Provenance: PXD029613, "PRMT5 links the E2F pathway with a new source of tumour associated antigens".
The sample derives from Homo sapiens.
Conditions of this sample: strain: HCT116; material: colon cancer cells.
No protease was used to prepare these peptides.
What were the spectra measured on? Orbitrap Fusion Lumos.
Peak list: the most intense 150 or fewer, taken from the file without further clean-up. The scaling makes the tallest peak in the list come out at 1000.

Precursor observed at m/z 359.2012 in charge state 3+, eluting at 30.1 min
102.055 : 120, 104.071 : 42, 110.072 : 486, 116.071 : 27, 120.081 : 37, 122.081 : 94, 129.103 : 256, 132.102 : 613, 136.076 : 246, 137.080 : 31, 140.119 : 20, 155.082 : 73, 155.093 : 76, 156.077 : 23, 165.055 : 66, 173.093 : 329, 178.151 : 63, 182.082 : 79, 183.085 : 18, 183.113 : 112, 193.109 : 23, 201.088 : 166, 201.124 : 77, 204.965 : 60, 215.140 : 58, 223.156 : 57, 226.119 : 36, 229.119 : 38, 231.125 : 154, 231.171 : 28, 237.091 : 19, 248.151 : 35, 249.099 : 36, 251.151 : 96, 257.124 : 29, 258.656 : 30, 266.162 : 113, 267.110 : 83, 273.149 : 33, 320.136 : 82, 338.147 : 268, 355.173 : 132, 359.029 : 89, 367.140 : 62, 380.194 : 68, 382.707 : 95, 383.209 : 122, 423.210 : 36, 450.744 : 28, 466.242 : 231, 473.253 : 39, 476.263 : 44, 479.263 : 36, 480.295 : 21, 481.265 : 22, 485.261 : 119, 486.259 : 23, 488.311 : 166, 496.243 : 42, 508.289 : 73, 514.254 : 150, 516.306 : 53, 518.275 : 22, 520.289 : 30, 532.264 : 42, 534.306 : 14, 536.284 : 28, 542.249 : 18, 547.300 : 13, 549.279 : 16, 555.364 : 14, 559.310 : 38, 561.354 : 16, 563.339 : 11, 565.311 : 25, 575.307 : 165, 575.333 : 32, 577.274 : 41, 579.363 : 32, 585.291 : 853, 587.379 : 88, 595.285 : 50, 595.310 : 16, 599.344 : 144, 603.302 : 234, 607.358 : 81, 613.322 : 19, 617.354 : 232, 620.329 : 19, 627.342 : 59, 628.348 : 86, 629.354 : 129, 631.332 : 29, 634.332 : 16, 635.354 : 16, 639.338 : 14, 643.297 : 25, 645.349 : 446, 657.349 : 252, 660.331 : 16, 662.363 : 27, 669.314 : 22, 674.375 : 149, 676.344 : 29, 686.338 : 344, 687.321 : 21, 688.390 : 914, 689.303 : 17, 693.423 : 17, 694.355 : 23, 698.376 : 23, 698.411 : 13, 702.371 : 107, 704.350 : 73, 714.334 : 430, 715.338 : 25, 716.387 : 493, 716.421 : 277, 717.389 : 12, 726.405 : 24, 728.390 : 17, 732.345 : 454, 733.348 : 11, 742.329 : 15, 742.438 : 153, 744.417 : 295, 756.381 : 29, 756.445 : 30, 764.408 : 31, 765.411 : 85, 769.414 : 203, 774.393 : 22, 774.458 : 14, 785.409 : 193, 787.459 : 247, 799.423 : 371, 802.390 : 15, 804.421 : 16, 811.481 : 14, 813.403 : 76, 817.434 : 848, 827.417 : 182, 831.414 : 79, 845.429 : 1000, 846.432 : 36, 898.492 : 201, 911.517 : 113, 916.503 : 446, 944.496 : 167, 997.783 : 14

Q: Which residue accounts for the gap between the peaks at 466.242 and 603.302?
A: The difference is 137.060, which corresponds to histidine (H), residue mass 137.059.

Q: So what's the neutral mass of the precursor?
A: The expression (m/z − 1.00728) × 3 evaluates to 1074.582 Da.

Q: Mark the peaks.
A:
ion	m/z
y1 +I	132.102
y2 +V	231.171
b2 +AE	201.088
b3 +H	338.147
b4 +K	466.242
b5 +H	603.302
b6 +I	716.387
b7 +E	845.429
b8 +V	944.496
b3-H2O	320.136
b5-H2O	585.291
b6-H2O	698.376
b7-H2O	827.417
a2	173.093
a5	575.307
a6	688.390
a7	817.434
a8	916.503
int HIE	380.194
int HIEV	479.263
int KHIE	508.289
int HKHI	516.306
int EHKH	532.264
imm. E	102.055
imm. H	110.072
b6 M+1	717.389
b7 M+1	846.432

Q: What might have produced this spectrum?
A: AEHKHIEVI (firm)

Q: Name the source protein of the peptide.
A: Histone-lysine N-methyltransferase EHMT2 (EHMT2, Q96KQ7), residues 793 to 801.

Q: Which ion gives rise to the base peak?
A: m/z 845.429 is b7: the first 7 residues (AEHKHIE), charge 1+.

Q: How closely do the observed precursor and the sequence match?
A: The m/z should be 359.2013 in theory, so the error is -0.4 ppm.